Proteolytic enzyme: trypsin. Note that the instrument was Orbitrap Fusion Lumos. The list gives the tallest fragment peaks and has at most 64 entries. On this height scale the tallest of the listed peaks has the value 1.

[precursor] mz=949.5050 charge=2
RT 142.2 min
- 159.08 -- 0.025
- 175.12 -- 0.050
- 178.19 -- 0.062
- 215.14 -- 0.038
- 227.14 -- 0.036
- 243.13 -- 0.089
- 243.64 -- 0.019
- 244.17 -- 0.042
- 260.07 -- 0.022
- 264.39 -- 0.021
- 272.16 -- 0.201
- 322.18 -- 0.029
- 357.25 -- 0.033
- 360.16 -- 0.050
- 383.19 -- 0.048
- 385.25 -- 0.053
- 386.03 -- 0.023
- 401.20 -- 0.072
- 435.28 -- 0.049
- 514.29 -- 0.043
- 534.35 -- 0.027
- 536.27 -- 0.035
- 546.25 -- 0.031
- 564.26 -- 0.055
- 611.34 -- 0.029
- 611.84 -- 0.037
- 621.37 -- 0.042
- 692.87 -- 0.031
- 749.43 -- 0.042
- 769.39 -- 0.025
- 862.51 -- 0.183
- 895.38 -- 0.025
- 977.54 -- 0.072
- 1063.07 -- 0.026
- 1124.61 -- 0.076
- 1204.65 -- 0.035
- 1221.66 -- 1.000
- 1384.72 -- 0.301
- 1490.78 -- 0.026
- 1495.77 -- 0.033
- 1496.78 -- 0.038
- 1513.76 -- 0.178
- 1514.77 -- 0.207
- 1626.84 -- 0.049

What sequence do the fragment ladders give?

Charge 2+ and m/z 949.5050 put the neutral mass of the precursor at 1896.995 Da.

Starting from water plus a proton (19.018), the y series reads from the C-terminus:
y1 175.12: +156.10 = R
y2 322.18: +147.06 = F
y3 435.28: +113.10 = L/I
y4 534.35: +99.07 = V
y5 621.37: +87.02 = S
y6 749.43: +128.06 = Q
y7 862.51: +113.08 = L/I
y8 977.54: +115.03 = D
y9 1124.61: +147.07 = F
y10 1221.66: +97.05 = P
y11 1384.72: +163.06 = Y
y12 1513.76: +129.04 = E
y13 1626.84: +113.08 = L/I
Final y -> MH+: 271.16 = a stretch that the mass alone does not identify

b-ion series, N-terminus onward, starting at 1.007 (a proton):
b2 159.08: +158.07 = a gap that could be A + S, or G + T
b3 272.16: +113.08 = L/I
b4 385.25: +113.09 = L/I
b5 514.29: +129.04 = E

So far the sequence reads <158.07>LLEYPFDLQSVLFR, with masses in place of the unread parts. L is written for L/I.

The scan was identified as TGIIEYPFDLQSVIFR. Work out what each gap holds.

The gap of 158.07 is TG, calculated 158.069.
Whole peptide: calculated 1896.999 Da, measured 1896.995.

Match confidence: high, 99%
Marked peaks: 159.08 b2, 175.12 y1, 215.14 IE-CO internal, 243.13 IE internal, 244.17 a3, 272.16 b3, 322.18 y2, 357.25 a4, 360.16 PFD internal, 385.25 b4, 435.28 y3, 514.29 b5, 534.35 y4, 611.34 y10^2, 611.84 y10^2 isotope, 621.37 y5, 692.87 y11^2, 749.43 y6, 862.51 y7, 977.54 y8, 1124.61 y9, 1204.65 y10-NH3, 1221.66 y10, 1384.72 y11, 1495.77 y12-H2O, 1496.78 y12-H2O isotope, 1513.76 y12, 1514.77 y12 isotope, 1626.84 y13